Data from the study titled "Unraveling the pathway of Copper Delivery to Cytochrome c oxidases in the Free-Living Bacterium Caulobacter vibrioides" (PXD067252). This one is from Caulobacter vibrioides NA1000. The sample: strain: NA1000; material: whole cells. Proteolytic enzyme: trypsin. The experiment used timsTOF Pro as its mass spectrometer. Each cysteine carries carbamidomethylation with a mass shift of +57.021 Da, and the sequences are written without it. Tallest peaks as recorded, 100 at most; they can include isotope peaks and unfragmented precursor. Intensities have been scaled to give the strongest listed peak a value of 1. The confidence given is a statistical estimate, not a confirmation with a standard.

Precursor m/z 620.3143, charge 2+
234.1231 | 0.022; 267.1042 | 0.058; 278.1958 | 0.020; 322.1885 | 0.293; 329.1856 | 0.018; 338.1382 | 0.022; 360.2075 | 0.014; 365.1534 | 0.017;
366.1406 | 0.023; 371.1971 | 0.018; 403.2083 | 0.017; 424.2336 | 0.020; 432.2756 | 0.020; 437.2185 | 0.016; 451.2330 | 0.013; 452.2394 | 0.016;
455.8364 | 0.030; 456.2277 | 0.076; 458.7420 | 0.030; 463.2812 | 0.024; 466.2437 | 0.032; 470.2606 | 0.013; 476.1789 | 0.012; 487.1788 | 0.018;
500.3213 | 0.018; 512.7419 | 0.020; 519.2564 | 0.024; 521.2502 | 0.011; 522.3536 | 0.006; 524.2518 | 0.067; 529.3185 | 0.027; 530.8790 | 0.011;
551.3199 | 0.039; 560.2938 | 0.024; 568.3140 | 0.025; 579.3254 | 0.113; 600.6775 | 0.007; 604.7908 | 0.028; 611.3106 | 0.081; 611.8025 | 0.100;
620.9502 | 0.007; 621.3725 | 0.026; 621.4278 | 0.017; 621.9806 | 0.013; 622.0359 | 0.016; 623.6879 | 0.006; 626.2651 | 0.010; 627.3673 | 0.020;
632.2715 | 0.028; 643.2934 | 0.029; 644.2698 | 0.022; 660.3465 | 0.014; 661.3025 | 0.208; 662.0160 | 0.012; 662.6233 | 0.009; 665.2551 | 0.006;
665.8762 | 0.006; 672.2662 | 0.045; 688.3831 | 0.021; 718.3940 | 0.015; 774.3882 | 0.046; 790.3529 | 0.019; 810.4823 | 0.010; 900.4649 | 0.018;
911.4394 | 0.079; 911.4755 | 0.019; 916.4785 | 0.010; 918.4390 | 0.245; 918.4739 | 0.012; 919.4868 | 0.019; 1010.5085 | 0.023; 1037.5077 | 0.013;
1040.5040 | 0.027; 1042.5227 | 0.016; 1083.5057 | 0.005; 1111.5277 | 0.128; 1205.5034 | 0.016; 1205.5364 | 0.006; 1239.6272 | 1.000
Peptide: KAEHLHSDFR
Conf.: 99%
PTMs: none; Calculated mass: 1238.6156 Da; Intensity explained: 70%; Bonds covered: 8 of 9; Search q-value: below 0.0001; Species: Caulobacter vibrioides; Order taken from the database: F9-R10
Annotation: 322.1885 (y2); 437.2185 (y3); 524.2518 (y4); 661.3025 (y5); 774.3882 (y6); 911.4394 (y7); 456.2277 (y7^2); 1040.5040 (y8); 1111.5277 (y9); 329.1856 (b3); 466.2437 (b4); 579.3254 (b5); 918.4390 (b8); 643.2934 (y5-H2O); 644.2698 (y5-NH3); 611.3106 (parent-H2O^2); 611.8025 (parent-NH3^2); 1239.6272 (parent); 451.2330 (internal AEHL)